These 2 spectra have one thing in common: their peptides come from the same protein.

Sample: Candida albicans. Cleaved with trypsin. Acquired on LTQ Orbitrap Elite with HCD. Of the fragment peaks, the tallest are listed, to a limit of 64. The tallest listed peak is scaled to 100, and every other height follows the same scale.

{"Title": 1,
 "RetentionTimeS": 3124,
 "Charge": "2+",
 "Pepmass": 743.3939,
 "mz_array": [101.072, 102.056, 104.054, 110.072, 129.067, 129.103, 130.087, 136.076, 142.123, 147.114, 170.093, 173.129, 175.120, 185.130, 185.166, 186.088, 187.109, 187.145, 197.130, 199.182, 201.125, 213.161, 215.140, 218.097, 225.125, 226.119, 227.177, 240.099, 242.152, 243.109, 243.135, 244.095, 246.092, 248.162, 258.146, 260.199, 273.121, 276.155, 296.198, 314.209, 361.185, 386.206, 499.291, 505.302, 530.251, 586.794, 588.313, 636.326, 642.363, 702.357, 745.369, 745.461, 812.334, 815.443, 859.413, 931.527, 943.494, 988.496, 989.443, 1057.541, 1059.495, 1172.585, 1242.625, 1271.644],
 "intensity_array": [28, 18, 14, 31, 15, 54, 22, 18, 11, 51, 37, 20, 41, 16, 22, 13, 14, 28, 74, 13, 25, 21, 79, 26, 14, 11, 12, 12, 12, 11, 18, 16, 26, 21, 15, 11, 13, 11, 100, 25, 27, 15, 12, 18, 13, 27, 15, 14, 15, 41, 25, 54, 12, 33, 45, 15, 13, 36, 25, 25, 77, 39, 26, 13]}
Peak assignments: [(147.114, "y1"), (248.162, "y2"), (505.302, "y5"), (642.363, "y6"), (859.413, "y8"), (1059.495, "y10"), (530.251, "y10(2+)"), (1172.585, "y11"), (586.794, "y11(2+)"), (1271.644, "y12"), (636.326, "y12(2+)"), (215.140, "b2"), (314.209, "b3"), (129.103, "y1-H2O"), (130.087, "y1-NH3"), (197.130, "b2-H2O"), (296.198, "b3-H2O"), (187.145, "a2"), (173.129, "internal-TV-CO"), (185.130, "internal-LA"), (185.166, "internal-VL-CO"), (201.125, "internal-TV"), (213.161, "internal-VL"), (258.146, "internal-GSL"), (102.056, "E immonium"), (110.072, "H immonium")]
Rank 1: LTVLAEGC(cam)HGSLTK, firm
Apparently also in the isolation window: NMGQNQINNIADR, 2+, precursor 744.36. Ions: y1 175.120, b2 246.092, y3 361.185, y5 588.313, y6 702.357, y7 815.443, y9 1057.541, y11 1242.625

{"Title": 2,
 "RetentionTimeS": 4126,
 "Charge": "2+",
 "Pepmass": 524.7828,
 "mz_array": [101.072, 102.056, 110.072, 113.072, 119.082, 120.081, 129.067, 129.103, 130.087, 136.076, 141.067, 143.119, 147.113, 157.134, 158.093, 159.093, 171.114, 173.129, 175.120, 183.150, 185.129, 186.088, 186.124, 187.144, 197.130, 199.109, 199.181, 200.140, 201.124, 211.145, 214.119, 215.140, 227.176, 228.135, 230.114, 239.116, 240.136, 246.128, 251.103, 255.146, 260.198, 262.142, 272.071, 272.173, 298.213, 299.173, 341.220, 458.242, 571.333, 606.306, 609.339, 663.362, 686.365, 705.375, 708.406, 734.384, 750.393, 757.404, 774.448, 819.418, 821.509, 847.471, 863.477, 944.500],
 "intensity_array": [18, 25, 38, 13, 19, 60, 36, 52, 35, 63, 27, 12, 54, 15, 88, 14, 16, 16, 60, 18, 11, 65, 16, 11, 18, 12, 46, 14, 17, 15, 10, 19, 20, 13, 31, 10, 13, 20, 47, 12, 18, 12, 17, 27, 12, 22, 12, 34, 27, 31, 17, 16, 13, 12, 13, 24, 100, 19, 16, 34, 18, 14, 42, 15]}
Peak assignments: [(175.120, "y1"), (663.362, "y5"), (750.393, "y6"), (863.477, "y7"), (186.088, "b2"), (299.173, "b3"), (158.093, "a2"), (120.081, "F immonium")]
Rank 1: NAISNFNLR, firm

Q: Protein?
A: Electron transfer flavoprotein-ubiquinone oxidoreductase (CAALFM_C501960CA, A0A1D8PNB3).

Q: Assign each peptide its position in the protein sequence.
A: LTVLAEGCHGSLTK (242-255), NAISNFNLR (256-264).

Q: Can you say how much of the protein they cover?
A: Sequence coverage is 4% (23 of 627 residues).